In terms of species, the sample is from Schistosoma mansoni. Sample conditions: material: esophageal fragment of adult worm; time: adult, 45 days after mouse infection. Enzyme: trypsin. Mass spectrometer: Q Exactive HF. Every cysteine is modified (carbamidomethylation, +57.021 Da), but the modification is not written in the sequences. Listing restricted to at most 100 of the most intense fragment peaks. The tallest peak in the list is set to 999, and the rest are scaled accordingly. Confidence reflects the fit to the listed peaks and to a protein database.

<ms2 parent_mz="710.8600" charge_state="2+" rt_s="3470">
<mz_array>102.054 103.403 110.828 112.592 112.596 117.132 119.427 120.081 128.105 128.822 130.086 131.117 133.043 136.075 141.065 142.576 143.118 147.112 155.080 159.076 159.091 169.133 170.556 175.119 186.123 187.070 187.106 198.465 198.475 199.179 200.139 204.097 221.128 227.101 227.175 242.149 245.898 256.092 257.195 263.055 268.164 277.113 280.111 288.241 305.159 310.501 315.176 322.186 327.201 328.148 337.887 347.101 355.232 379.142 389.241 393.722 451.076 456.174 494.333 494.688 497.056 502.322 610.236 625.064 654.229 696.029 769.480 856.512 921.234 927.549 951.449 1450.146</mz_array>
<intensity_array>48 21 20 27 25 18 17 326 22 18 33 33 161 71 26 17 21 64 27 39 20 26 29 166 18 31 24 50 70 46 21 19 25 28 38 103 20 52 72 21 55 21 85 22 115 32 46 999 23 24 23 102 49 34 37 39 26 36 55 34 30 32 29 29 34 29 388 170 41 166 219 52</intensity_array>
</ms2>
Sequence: GECFASPGLLLEK
Reliability: almost certain
Close rivals: none
Modified residues: only the fixed ones
Elemental formula: C63H101N15O20S
Calculated monoisotopic mass: 1419.7068 Da
Protein: Prenylcys_lyase domain-containing protein (A0A3Q0KKU2)
Residues: 151-163
Protein's organism: Schistosoma mansoni
Precursor neutral mass: 1419.705 Da
Residues the ladder does not order: G1-E2, P7-L9, L11-E12
What each peak is: [(147.112, "y1"), (389.241, "y3"), (502.322, "y4"), (769.480, "y7"), (856.512, "y8"), (927.549, "y9"), (187.070, "b2"), (347.101, "b3"), (130.086, "y1-NH3"), (159.076, "a2"), (268.164, "internal PGL"), (379.142, "internal CFA"), (494.333, "internal PGLLL"), (102.054, "E immonium"), (120.081, "F immonium"), (133.043, "C(cam) immonium")]